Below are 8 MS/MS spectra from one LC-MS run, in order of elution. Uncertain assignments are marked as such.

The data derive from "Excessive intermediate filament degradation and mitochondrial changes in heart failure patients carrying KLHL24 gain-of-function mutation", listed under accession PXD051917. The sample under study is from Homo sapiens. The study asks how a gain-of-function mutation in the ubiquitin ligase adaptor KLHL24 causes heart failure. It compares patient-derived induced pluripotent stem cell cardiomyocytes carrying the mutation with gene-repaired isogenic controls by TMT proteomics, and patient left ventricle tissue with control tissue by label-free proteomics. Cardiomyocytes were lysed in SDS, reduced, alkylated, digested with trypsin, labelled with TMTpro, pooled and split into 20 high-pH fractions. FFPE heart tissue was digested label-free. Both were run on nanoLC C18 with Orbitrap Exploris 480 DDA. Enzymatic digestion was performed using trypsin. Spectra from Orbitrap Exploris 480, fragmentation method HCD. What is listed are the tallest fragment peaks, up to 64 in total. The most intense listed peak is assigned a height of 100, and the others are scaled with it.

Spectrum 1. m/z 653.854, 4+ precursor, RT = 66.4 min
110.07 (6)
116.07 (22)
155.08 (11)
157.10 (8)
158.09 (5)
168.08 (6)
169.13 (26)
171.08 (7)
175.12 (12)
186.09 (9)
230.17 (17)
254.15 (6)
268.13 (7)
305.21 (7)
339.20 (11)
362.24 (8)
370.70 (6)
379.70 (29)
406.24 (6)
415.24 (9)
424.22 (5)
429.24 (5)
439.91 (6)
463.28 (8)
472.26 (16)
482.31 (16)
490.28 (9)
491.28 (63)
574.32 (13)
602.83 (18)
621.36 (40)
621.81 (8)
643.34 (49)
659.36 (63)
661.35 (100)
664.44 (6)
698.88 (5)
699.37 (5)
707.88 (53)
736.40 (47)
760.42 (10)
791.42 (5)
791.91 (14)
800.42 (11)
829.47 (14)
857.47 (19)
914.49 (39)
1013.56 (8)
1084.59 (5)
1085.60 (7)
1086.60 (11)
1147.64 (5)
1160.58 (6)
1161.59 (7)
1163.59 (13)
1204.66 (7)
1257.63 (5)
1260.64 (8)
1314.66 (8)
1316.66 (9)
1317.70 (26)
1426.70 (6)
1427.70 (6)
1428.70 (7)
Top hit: [+304.2071]-GEP[+15.9949]GPVGVQGPP[+15.9949]GPAGEEGK[+304.2071]R
Certainty: 75%
Next best: n/a
Neutral mass: 2611.387 Da
Fragment matches:
110.07 (6) n/a
116.07 (22) n/a
155.08 (11) internal GP
157.10 (8) internal VG
158.09 (5) y1-NH3
168.08 (6) n/a
169.13 (26) n/a
171.08 (7) internal P[+15.9949]G
175.12 (12) y1
186.09 (9) internal QG
230.17 (17) n/a
254.15 (6) internal GPV
268.13 (7) internal P[+15.9949]GP
305.21 (7) cleaved tag
339.20 (11) n/a
362.24 (8) b1
370.70 (6) n/a
379.70 (29) n/a
406.24 (6) n/a
415.24 (9) n/a
424.22 (5) internal P[+15.9949]GPVG
429.24 (5) n/a
439.91 (6) y10^3
463.28 (8) a2
472.26 (16) y11^3
482.31 (16) n/a
490.28 (9) y6^2
491.28 (63) b2
574.32 (13) y8^2
602.83 (18) y9^2
621.36 (40) n/a
621.81 (8) n/a
643.34 (49) b4-H2O
659.36 (63) y10^2
661.35 (100) b4
664.44 (6) y3
698.88 (5) y11-H2O^2
699.37 (5) y11-NH3^2
707.88 (53) y11^2
736.40 (47) y12^2
760.42 (10) n/a
791.42 (5) y13-H2O^2
791.91 (14) y13-NH3^2
800.42 (11) y13^2
829.47 (14) a6
857.47 (19) b6
914.49 (39) b7
1013.56 (8) b8
1084.59 (5) n/a
1085.60 (7) n/a
1086.60 (11) n/a
1147.64 (5) y8
1160.58 (6) n/a
1161.59 (7) n/a
1163.59 (13) n/a
1204.66 (7) y9
1257.63 (5) n/a
1260.64 (8) n/a
1314.66 (8) n/a
1316.66 (9) n/a
1317.70 (26) n/a
1426.70 (6) n/a
1427.70 (6) n/a
1428.70 (7) n/a

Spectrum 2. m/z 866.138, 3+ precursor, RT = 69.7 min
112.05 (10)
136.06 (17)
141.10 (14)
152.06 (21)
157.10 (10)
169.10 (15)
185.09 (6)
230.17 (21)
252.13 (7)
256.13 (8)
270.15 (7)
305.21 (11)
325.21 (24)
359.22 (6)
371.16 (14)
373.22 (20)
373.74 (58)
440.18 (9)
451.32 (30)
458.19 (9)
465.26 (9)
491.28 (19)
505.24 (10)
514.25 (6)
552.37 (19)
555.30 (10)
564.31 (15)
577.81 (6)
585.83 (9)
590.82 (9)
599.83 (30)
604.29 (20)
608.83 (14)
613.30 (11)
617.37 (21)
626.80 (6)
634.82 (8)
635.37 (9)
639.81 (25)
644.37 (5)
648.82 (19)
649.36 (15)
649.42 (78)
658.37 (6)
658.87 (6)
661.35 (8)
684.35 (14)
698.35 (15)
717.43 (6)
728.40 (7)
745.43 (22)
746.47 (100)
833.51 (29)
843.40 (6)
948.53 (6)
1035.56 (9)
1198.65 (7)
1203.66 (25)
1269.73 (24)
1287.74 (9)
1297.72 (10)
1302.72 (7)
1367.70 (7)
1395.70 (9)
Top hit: [+304.2071]-GEP[+15.9949]GPVGVQGPPGPAGEEGK[+304.2071]R
Certainty: 40%
Next best: n/a
Neutral mass: 2595.392 Da
Fragment matches:
112.05 (10) n/a
136.06 (17) n/a
141.10 (14) n/a
152.06 (21) n/a
157.10 (10) n/a
169.10 (15) n/a
185.09 (6) n/a
230.17 (21) n/a
252.13 (7) n/a
256.13 (8) n/a
270.15 (7) n/a
305.21 (11) cleaved tag
325.21 (24) n/a
359.22 (6) n/a
371.16 (14) n/a
373.22 (20) n/a
373.74 (58) n/a
440.18 (9) n/a
451.32 (30) n/a
458.19 (9) n/a
465.26 (9) n/a
491.28 (19) b2
505.24 (10) n/a
514.25 (6) n/a
552.37 (19) n/a
555.30 (10) n/a
564.31 (15) n/a
577.81 (6) n/a
585.83 (9) n/a
590.82 (9) n/a
599.83 (30) n/a
604.29 (20) n/a
608.83 (14) n/a
613.30 (11) n/a
617.37 (21) n/a
626.80 (6) n/a
634.82 (8) n/a
635.37 (9) n/a
639.81 (25) n/a
644.37 (5) n/a
648.82 (19) n/a
649.36 (15) n/a
649.42 (78) n/a
658.37 (6) n/a
658.87 (6) n/a
661.35 (8) b4
684.35 (14) n/a
698.35 (15) n/a
717.43 (6) n/a
728.40 (7) y12^2
745.43 (22) n/a
746.47 (100) n/a
833.51 (29) n/a
843.40 (6) n/a
948.53 (6) n/a
1035.56 (9) n/a
1198.65 (7) b10
1203.66 (25) n/a
1269.73 (24) n/a
1287.74 (9) n/a
1297.72 (10) n/a
1302.72 (7) n/a
1367.70 (7) n/a
1395.70 (9) n/a

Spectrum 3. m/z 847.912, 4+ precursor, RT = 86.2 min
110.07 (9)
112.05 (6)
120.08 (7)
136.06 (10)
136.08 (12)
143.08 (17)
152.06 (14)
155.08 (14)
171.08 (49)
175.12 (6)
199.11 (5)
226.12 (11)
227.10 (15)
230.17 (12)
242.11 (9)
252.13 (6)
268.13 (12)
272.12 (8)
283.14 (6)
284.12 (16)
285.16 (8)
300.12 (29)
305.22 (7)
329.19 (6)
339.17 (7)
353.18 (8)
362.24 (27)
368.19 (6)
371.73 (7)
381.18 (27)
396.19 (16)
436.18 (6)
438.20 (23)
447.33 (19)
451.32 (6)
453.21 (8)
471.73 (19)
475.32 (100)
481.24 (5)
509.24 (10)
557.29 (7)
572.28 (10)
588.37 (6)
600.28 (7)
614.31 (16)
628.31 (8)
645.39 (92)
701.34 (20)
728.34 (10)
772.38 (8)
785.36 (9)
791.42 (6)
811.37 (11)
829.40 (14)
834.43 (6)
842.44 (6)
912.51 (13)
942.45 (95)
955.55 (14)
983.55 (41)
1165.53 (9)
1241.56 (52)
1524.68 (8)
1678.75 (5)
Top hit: [+304.2071]-GLP[+15.9949]GPP[+15.9949]GAP[+15.9949]GPQGFQGPPGEP[+15.9949]GEP[+15.9949]GASGPMGPR
Certainty: 65%
Next best: n/a
Neutral mass: 3387.619 Da
Fragment matches:
110.07 (9) n/a
112.05 (6) n/a
120.08 (7) immonium F
136.06 (10) n/a
136.08 (12) n/a
143.08 (17) internal P[+15.9949]G-CO
152.06 (14) n/a
155.08 (14) internal GP
171.08 (49) internal P[+15.9949]G
175.12 (6) y1
199.11 (5) n/a
226.12 (11) internal PQ
227.10 (15) n/a
230.17 (12) n/a
242.11 (9) internal P[+15.9949]GA
252.13 (6) internal GPP
268.13 (12) internal P[+15.9949]GP
272.12 (8) n/a
283.14 (6) internal GPQ
284.12 (16) internal PGE
285.16 (8) n/a
300.12 (29) internal GEP[+15.9949]
305.22 (7) cleaved tag
329.19 (6) y3
339.17 (7) internal PP[+15.9949]GA
353.18 (8) n/a
362.24 (27) b1
368.19 (6) n/a
371.73 (7) n/a
381.18 (27) internal P[+15.9949]GPP[+15.9949]
396.19 (16) internal P[+15.9949]GPQ
436.18 (6) n/a
438.20 (23) internal P[+15.9949]GPP[+15.9949]G
447.33 (19) a2
451.32 (6) n/a
453.21 (8) internal P[+15.9949]GPQG
471.73 (19) y10^2
475.32 (100) b2
481.24 (5) n/a
509.24 (10) internal P[+15.9949]GPP[+15.9949]GA
557.29 (7) y5
572.28 (10) n/a
588.37 (6) b3
600.28 (7) internal P[+15.9949]GPQGF
614.31 (16) y6
628.31 (8) n/a
645.39 (92) b4
701.34 (20) y7
728.34 (10) n/a
772.38 (8) y8
785.36 (9) n/a
791.42 (6) n/a
811.37 (11) y17^2
829.40 (14) y9
834.43 (6) n/a
842.44 (6) n/a
912.51 (13) b7
942.45 (95) y10
955.55 (14) a8
983.55 (41) b8
1165.53 (9) n/a
1241.56 (52) y13
1524.68 (8) y16
1678.75 (5) y18

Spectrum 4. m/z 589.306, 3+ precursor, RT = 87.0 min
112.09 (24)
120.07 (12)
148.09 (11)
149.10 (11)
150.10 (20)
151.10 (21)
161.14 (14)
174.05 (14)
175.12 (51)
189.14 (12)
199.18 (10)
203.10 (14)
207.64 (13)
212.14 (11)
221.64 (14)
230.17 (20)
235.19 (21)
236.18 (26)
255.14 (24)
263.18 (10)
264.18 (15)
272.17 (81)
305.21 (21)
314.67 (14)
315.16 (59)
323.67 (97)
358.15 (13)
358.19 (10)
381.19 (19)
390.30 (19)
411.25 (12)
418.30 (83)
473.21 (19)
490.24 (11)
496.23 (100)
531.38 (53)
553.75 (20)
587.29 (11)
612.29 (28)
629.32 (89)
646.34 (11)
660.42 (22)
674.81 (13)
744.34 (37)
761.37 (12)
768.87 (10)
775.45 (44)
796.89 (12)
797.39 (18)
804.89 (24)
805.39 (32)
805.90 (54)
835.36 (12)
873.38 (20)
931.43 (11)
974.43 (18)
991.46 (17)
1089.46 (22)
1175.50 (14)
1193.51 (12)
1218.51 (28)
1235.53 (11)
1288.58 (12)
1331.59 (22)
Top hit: [+304.2071]-LIEDTEDW[+31.9898]RPR
Certainty: 90%
Next best: n/a
Calculated monoisotopic mass: 1764.8967 Da; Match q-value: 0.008; Organism: Homo sapiens; Neutral mass: 1764.896 Da
Fragment matches:
112.09 (24) immonium R-NH3
120.07 (12) n/a
148.09 (11) n/a
149.10 (11) n/a
150.10 (20) n/a
151.10 (21) n/a
161.14 (14) n/a
174.05 (14) n/a
175.12 (51) y1
189.14 (12) n/a
199.18 (10) n/a
203.10 (14) n/a
207.64 (13) n/a
212.14 (11) n/a
221.64 (14) n/a
230.17 (20) n/a
235.19 (21) n/a
236.18 (26) n/a
255.14 (24) y2-NH3
263.18 (10) n/a
264.18 (15) n/a
272.17 (81) y2
305.21 (21) cleaved tag
314.67 (14) n/a
315.16 (59) y4-NH3^2
323.67 (97) y4^2
358.15 (13) n/a
358.19 (10) n/a
381.19 (19) y5^2
390.30 (19) a1
411.25 (12) y3-NH3
418.30 (83) b1
473.21 (19) n/a
490.24 (11) n/a
496.23 (100) y7^2
531.38 (53) b2
553.75 (20) y8^2
587.29 (11) n/a
612.29 (28) n/a
629.32 (89) y4-NH3
646.34 (11) y4
660.42 (22) b3
674.81 (13) y10^2
744.34 (37) y5-NH3
761.37 (12) y5
768.87 (10) n/a
775.45 (44) b4
796.89 (12) n/a
797.39 (18) n/a
804.89 (24) n/a
805.39 (32) n/a
805.90 (54) n/a
835.36 (12) n/a
873.38 (20) y6-NH3
931.43 (11) n/a
974.43 (18) y7-NH3
991.46 (17) y7
1089.46 (22) y8-NH3
1175.50 (14) n/a
1193.51 (12) n/a
1218.51 (28) y9-NH3
1235.53 (11) y9
1288.58 (12) n/a
1331.59 (22) y10-NH3

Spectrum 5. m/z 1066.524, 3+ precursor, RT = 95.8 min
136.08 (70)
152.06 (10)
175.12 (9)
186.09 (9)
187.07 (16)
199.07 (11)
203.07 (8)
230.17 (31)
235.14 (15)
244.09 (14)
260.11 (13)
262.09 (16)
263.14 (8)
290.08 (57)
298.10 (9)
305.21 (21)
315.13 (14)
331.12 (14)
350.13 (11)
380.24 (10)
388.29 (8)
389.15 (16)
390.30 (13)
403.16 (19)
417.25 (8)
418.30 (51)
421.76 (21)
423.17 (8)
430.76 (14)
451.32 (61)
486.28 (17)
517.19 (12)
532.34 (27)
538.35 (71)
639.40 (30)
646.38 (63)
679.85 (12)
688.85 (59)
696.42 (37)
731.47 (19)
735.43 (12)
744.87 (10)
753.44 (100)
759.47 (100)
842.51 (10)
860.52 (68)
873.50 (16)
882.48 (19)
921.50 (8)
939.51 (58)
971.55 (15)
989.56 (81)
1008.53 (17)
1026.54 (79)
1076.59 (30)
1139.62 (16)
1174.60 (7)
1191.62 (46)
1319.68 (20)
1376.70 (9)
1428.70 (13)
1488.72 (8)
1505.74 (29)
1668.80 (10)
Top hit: [+304.2071]-INNLTESDQGEYVC[+57.0215]EISGEGGTSK[+304.2071] with an M+2 precursor
Certainty: 99%
Next best: n/a
Calculated monoisotopic mass: 3194.5534 Da; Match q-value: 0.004; Organism: Homo sapiens; Neutral mass: 3196.550 Da (M+2 peak)
Fragment matches:
136.08 (70) immonium Y
152.06 (10) n/a
175.12 (9) n/a
186.09 (9) internal QG
187.07 (16) internal GE
199.07 (11) n/a
203.07 (8) internal SD
230.17 (31) n/a
235.14 (15) internal YV-CO
244.09 (14) internal DQ
260.11 (13) internal VC[+57.0215]
262.09 (16) internal C[+57.0215]E-CO
263.14 (8) internal YV
290.08 (57) internal C[+57.0215]E
298.10 (9) n/a
305.21 (21) cleaved tag
315.13 (14) internal QGE
331.12 (14) internal SDQ
350.13 (11) internal GEY
380.24 (10) n/a
388.29 (8) n/a
389.15 (16) internal VC[+57.0215]E
390.30 (13) a1
403.16 (19) internal C[+57.0215]EI
417.25 (8) n/a
418.30 (51) b1
421.76 (21) n/a
423.17 (8) internal YVC[+57.0215]
430.76 (14) n/a
451.32 (61) y1
486.28 (17) n/a
517.19 (12) n/a
532.34 (27) b2
538.35 (71) y2
639.40 (30) y3
646.38 (63) b3
679.85 (12) n/a
688.85 (59) n/a
696.42 (37) y4
731.47 (19) a4
735.43 (12) y5-H2O
744.87 (10) n/a
753.44 (100) y5
759.47 (100) b4
842.51 (10) b5-H2O
860.52 (68) b5
873.50 (16) n/a
882.48 (19) y6
921.50 (8) y7-H2O
939.51 (58) y7
971.55 (15) b6-H2O
989.56 (81) b6
1008.53 (17) y8-H2O
1026.54 (79) y8
1076.59 (30) b7
1139.62 (16) y9
1174.60 (7) b8-NH3
1191.62 (46) b8
1319.68 (20) b9
1376.70 (9) b10
1428.70 (13) y11
1488.72 (8) b11-NH3
1505.74 (29) b11
1668.80 (10) b12

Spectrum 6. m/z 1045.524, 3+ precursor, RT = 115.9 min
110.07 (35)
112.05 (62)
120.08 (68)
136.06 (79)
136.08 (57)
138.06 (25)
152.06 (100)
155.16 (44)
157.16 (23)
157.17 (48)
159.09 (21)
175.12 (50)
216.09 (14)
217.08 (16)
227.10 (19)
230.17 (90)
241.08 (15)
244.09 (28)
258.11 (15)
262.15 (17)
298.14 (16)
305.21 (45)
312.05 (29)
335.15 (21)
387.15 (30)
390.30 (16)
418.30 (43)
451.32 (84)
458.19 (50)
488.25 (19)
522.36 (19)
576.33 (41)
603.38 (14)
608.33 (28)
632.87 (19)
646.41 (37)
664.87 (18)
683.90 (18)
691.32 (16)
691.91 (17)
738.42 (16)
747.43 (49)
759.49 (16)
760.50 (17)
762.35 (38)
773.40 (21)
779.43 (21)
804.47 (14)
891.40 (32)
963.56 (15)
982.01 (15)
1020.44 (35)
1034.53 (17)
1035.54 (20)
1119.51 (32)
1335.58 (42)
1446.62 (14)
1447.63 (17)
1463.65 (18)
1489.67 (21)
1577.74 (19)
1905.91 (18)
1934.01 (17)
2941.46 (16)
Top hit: [+304.2071]-K[+304.2071]M[+15.9949]ESDLTQLQSEVEEAVQEC[+57.0215]R with an M+1 precursor
Certainty: 98%
Next best: n/a
Calculated monoisotopic mass: 3132.5564 Da; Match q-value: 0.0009; Organism: Homo sapiens; Neutral mass: 3133.550 Da (M+1 peak)
Fragment matches:
110.07 (35) n/a
112.05 (62) n/a
120.08 (68) n/a
136.06 (79) n/a
136.08 (57) n/a
138.06 (25) n/a
152.06 (100) n/a
155.16 (44) n/a
157.16 (23) n/a
157.17 (48) n/a
159.09 (21) n/a
175.12 (50) y1
216.09 (14) n/a
217.08 (16) n/a
227.10 (19) n/a
230.17 (90) n/a
241.08 (15) n/a
244.09 (28) n/a
258.11 (15) n/a
262.15 (17) n/a
298.14 (16) n/a
305.21 (45) cleaved tag
312.05 (29) n/a
335.15 (21) y2
387.15 (30) n/a
390.30 (16) n/a
418.30 (43) n/a
451.32 (84) n/a
458.19 (50) n/a
488.25 (19) n/a
522.36 (19) n/a
576.33 (41) n/a
603.38 (14) n/a
608.33 (28) b5^2
632.87 (19) n/a
646.41 (37) n/a
664.87 (18) b6^2
683.90 (18) n/a
691.32 (16) y5
691.91 (17) n/a
738.42 (16) n/a
747.43 (49) n/a
759.49 (16) n/a
760.50 (17) n/a
762.35 (38) y6
773.40 (21) n/a
779.43 (21) b8^2
804.47 (14) n/a
891.40 (32) y7
963.56 (15) n/a
982.01 (15) n/a
1020.44 (35) y8
1034.53 (17) n/a
1035.54 (20) n/a
1119.51 (32) y9
1335.58 (42) y11
1446.62 (14) y12-NH3
1447.63 (17) y12-NH3 iso1
1463.65 (18) y12
1489.67 (21) n/a
1577.74 (19) n/a
1905.91 (18) n/a
1934.01 (17) n/a
2941.46 (16) b20-H2O

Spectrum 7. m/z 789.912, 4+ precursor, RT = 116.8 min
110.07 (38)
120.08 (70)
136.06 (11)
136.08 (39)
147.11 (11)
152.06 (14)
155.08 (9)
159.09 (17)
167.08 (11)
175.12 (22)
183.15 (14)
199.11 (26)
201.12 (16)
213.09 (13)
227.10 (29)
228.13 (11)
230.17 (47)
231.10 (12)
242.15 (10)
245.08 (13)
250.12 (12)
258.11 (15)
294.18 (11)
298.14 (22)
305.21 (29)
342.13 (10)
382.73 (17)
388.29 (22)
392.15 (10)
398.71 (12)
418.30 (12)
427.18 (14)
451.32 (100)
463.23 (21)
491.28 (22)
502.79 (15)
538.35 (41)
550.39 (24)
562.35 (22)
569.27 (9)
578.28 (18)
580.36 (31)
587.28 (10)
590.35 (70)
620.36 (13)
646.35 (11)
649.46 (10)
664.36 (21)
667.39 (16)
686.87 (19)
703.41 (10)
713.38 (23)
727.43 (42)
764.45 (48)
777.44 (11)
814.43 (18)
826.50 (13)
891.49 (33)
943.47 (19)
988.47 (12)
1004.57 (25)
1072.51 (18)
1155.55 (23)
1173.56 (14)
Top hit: [+304.2071]-QGSSLNLFEDVQITEPEAEPESK[+304.2071] with an M+1 precursor
Certainty: 90%
Next best: n/a
Calculated monoisotopic mass: 3154.6167 Da; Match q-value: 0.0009; Organism: Homo sapiens; Neutral mass: 3155.619 Da (M+1 peak)
Fragment matches:
110.07 (38) n/a
120.08 (70) immonium F
136.06 (11) n/a
136.08 (39) n/a
147.11 (11) n/a
152.06 (14) n/a
155.08 (9) n/a
159.09 (17) n/a
167.08 (11) n/a
175.12 (22) n/a
183.15 (14) n/a
199.11 (26) n/a
201.12 (16) n/a
213.09 (13) n/a
227.10 (29) n/a
228.13 (11) n/a
230.17 (47) n/a
231.10 (12) n/a
242.15 (10) n/a
245.08 (13) n/a
250.12 (12) n/a
258.11 (15) n/a
294.18 (11) n/a
298.14 (22) internal PEA
305.21 (29) cleaved tag
342.13 (10) n/a
382.73 (17) y4^2
388.29 (22) n/a
392.15 (10) internal FED
398.71 (12) n/a
418.30 (12) n/a
427.18 (14) internal EPEA
451.32 (100) y1
463.23 (21) n/a
491.28 (22) n/a
502.79 (15) n/a
538.35 (41) y2
550.39 (24) n/a
562.35 (22) n/a
569.27 (9) n/a
578.28 (18) n/a
580.36 (31) n/a
587.28 (10) n/a
590.35 (70) n/a
620.36 (13) n/a
646.35 (11) b4-H2O
649.46 (10) n/a
664.36 (21) b4
667.39 (16) y3
686.87 (19) n/a
703.41 (10) n/a
713.38 (23) n/a
727.43 (42) n/a
764.45 (48) y4
777.44 (11) b5
814.43 (18) n/a
826.50 (13) n/a
891.49 (33) b6
943.47 (19) n/a
988.47 (12) n/a
1004.57 (25) b7
1072.51 (18) n/a
1155.55 (23) n/a
1173.56 (14) n/a

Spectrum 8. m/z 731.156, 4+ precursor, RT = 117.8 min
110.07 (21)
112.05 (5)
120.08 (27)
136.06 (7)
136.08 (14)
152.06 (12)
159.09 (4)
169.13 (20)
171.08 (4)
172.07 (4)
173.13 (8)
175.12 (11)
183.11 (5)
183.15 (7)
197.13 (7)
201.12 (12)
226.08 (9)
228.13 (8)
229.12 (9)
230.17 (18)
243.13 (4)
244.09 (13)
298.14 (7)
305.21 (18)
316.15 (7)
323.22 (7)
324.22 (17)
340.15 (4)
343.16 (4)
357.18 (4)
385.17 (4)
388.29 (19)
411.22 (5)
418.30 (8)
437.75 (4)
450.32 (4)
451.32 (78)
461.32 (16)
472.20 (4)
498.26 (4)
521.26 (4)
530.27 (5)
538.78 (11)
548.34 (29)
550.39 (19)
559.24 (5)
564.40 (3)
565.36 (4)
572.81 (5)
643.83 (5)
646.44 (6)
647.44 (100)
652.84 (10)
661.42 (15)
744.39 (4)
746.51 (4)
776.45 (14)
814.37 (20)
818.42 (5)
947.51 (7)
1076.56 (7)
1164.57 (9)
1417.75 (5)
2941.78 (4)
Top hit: DK[+304.2071]LDGNELDLSLSDLNEVPVK[+304.2071]
Certainty: 99%
Next best: n/a
Calculated monoisotopic mass: 2920.5890 Da; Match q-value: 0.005; Organism: Homo sapiens; Neutral mass: 2920.595 Da
Fragment matches:
110.07 (21) n/a
112.05 (5) n/a
120.08 (27) n/a
136.06 (7) n/a
136.08 (14) n/a
152.06 (12) n/a
159.09 (4) n/a
169.13 (20) internal VP-CO
171.08 (4) n/a
172.07 (4) internal GN
173.13 (8) internal LS-CO
175.12 (11) n/a
183.11 (5) internal LS-H2O
183.15 (7) n/a
197.13 (7) internal VP
201.12 (12) internal LS
226.08 (9) internal NE-H2O
228.13 (8) internal LN
229.12 (9) internal LD
230.17 (18) n/a
243.13 (4) internal EL
244.09 (13) internal NE
298.14 (7) internal DLS-H2O
305.21 (18) cleaved tag
316.15 (7) internal DLS
323.22 (7) n/a
324.22 (17) y3^2
340.15 (4) n/a
343.16 (4) internal DLN
357.18 (4) internal NEL
385.17 (4) n/a
388.29 (19) n/a
411.22 (5) n/a
418.30 (8) n/a
437.75 (4) n/a
450.32 (4) n/a
451.32 (78) y1
461.32 (16) n/a
472.20 (4) internal NELD
498.26 (4) n/a
521.26 (4) n/a
530.27 (5) b7-NH3^2
538.78 (11) b7^2
548.34 (29) b2
550.39 (19) y2
559.24 (5) n/a
564.40 (3) n/a
565.36 (4) n/a
572.81 (5) n/a
643.83 (5) b9-H2O^2
646.44 (6) n/a
647.44 (100) y3
652.84 (10) b9^2
661.42 (15) b3
744.39 (4) b11-NH3^2
746.51 (4) y4
776.45 (14) b4
814.37 (20) n/a
818.42 (5) n/a
947.51 (7) b6
1076.56 (7) b7
1164.57 (9) n/a
1417.75 (5) b10
2941.78 (4) n/a